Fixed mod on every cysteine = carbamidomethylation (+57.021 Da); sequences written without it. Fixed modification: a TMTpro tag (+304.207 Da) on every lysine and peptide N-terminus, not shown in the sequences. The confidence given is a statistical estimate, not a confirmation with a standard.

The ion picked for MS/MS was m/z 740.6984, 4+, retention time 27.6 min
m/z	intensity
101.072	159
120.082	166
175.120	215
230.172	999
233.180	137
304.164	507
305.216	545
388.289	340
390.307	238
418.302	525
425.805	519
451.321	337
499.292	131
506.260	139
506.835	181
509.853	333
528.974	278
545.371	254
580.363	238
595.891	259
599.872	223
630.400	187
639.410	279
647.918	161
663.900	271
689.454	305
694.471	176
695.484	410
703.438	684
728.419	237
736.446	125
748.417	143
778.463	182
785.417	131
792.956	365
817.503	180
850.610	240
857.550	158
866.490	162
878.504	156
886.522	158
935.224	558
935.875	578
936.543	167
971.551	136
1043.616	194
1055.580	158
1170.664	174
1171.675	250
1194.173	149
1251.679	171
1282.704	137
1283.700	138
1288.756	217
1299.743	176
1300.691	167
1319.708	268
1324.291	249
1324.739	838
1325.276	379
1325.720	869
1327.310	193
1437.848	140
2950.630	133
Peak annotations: 451.321 (y1 +K); 580.363 (y2 +E); 506.835 (y3++ +K); 599.872 (y5++ +GE); 663.900 (y7++ +GA); 728.419 (y8++ +E); 971.551 (y13++); 1055.580 (y15++ +PA); 418.302 (b1 +I); 850.610 (b2 +K); 425.805 (b2++); 509.853 (b4++ +PA); 545.371 (b5++ +A); 595.891 (b6++ +T); 639.410 (b7++ +S); 703.438 (b8++ +Q); 817.503 (b10++ +VE); 1437.848 (y8-H2O); 630.400 (b7-H2O++); 390.307 (a1); 736.446 (prec-NH3++++); 748.417 (int GEKE); 101.072 (immonium Q); 305.216 (intact tag)
Proposed peptide: IKPAATSQVEGAGEKEK
How sure: 99%
Modifications: only the fixed ones
Monoisotopic mass: 2958.7496 Da
Error: +5.0 ppm
Observed mass: 2958.764 Da
Stretches of unproven order: P3-A4, G11-A12, G13-E14

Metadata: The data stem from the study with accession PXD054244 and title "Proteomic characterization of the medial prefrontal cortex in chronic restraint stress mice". The sample comes from Mus musculus. The sample: material: medial prefrontal cortex. Peptides were generated by digestion with trypsin. Instrument: Orbitrap Fusion Lumos.